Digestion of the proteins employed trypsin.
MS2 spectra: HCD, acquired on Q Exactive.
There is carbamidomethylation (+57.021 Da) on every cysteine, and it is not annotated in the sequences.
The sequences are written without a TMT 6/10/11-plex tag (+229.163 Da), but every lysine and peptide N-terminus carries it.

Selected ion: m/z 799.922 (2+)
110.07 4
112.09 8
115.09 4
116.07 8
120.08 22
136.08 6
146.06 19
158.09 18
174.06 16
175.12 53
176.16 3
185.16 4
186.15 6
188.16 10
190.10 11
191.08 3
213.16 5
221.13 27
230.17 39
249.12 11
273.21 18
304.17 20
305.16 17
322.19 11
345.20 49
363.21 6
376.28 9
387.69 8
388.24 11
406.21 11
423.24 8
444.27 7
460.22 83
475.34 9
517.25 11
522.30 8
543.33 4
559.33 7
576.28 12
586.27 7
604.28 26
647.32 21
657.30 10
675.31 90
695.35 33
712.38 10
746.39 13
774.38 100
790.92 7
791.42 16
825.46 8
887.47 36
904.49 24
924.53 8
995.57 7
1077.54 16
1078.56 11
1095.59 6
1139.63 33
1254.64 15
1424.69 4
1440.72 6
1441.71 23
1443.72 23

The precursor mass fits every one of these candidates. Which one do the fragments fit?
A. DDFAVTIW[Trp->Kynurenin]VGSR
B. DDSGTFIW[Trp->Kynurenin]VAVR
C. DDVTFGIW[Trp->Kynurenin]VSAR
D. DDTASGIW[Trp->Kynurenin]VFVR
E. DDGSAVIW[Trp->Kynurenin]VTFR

Candidate E. The number of matched b and y ions is 5 for A, 7 for B, 5 for C, 5 for D and 18 for E.

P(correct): 90%
Ion assignments: y1 175.12 | y2 322.19 | y3 423.24 | y4 522.30 | y5 712.38 | y6 825.46 | y7 924.53 | y8 995.57 | y10 1139.63 | y11 1254.64 | b1 345.20 | b2 460.22 | b3 517.25 | b4 604.28 | b5 675.31 | b6 774.38 | b7 887.47 | b8 1077.54 | y1-NH3 158.09 | y2-NH3 305.16 | y3-NH3 406.21 | y5-NH3 695.35 | b4-H2O 586.27 | b5-H2O 657.30 | a4 576.28 | a5 647.32 | a6 746.39 | p-H2O 2+ 790.92 | p-NH3 2+ 791.42 | int(VI-CO) 185.16 | int(VI) 213.16 | int(TF-CO) 221.13 | int(TF) 249.12 | int(IW[Trp->Kynurenin]) 304.17 | Imm-R-NH3 112.09 | Imm-F 120.08 | tag ion 230.17